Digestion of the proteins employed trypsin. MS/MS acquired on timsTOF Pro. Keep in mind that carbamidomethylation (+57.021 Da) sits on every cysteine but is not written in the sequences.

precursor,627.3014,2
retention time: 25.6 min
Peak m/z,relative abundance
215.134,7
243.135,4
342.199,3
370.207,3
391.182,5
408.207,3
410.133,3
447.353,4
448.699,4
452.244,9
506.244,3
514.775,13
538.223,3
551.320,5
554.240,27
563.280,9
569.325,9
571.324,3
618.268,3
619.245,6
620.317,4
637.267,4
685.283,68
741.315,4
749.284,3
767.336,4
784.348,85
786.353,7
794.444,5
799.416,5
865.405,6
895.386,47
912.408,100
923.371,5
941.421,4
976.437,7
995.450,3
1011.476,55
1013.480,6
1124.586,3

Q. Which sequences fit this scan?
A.
* ELVQVMYDEK (confidence 99%)

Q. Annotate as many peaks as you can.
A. a2 215.134; b2 243.135; b3 342.199; y3 391.182; internal-MYD 410.133; b4-H2O 452.244; y8^2 506.244; b5-H2O 551.320; y4 554.240; b5 569.325; y5 685.283; y6-NH3 767.336; y6 784.348; y7-NH3 895.386; y7 912.408; y8 1011.476; y9 1124.586